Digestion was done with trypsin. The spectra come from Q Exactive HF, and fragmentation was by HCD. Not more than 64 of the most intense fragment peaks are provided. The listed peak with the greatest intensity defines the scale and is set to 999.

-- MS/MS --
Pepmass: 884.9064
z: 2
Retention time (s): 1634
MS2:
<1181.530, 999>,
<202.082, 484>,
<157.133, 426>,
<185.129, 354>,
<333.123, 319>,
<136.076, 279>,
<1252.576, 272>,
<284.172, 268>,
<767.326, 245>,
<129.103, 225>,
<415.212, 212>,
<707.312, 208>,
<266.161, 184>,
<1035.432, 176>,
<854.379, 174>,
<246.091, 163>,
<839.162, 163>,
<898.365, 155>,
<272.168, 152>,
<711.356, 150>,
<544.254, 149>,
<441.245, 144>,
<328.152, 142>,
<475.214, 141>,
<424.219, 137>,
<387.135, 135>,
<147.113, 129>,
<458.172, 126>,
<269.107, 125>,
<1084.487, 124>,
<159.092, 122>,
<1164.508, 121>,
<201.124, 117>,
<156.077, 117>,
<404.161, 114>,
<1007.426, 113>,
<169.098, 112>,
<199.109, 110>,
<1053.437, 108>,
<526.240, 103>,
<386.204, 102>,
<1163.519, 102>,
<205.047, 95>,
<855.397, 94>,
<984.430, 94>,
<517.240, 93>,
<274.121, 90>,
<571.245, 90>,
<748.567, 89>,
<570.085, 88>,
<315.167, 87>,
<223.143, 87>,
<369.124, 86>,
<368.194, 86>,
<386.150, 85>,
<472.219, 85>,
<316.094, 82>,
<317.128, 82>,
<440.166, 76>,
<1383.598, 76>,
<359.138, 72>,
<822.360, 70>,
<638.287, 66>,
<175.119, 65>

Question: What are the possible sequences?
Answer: {"ALSNMAPTEFYEMHK": "near certain, 99%"}

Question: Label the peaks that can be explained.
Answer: y_9 (1181.530); internal SN (202.082); a_2 (157.133); b_2 (185.129); internal SNM (333.123); imm. Y (136.076); y_10 (1252.576); y_2 (284.172); internal PTEFYE (767.326); y_1-18 (129.103); y_3 (415.212); y_5 (707.312); y_2-18 (266.161); y_6 (854.379); internal NM (246.091); y_4 (544.254); internal PTE (328.152); y_1 (147.113); internal MH (269.107); y_8 (1084.487); y_9-17 (1164.508); internal LS (201.124); internal SNMA (404.161); internal AP (169.098); internal PT (199.109); y_4-18 (526.240); b_4 (386.204); y_9-18 (1163.519); b_5 (517.240); internal LSN (315.167); b_4-18 (368.194); internal NMA (317.128); y_11 (1383.598)

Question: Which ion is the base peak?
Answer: At m/z 1181.530 the ion is y_9, which denotes the last 9 residues (PTEFYEMHK), charge 1+.

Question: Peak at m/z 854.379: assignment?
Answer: At m/z 854.379 the ion is y_6, which denotes the last 6 residues (FYEMHK), charge 1+.